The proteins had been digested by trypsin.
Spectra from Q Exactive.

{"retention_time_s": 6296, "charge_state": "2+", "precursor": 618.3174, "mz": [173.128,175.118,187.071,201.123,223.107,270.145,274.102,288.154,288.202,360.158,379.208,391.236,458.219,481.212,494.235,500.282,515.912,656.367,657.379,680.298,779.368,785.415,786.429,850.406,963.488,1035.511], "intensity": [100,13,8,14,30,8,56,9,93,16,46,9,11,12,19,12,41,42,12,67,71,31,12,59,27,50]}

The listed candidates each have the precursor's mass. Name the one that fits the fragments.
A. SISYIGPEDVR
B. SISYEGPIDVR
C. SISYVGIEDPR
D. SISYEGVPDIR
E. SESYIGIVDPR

Answer: D
Count of matched b and y ions: 5 for A, 6 for B, 5 for C, 8 for D and 2 for E.

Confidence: 0.99
Assignments: 173.128 [a(2)]; 175.118 [y(1)]; 187.071 [EG internal]; 201.123 [b(2)]; 270.145 [b(3)-18]; 288.154 [b(3)]; 288.202 [y(2)]; 500.282 [y(4)]; 656.367 [y(6)]; 785.415 [y(7)]; 1035.511 [y(9)]
Probably co-isolated: SGELAVADDFGR (2+), giving 274.102 [b(3)]; 379.208 [y(3)]; 494.235 [y(4)]; 680.298 [y(6)]; 779.368 [y(7)]; 850.406 [y(8)]; 963.488 [y(9)]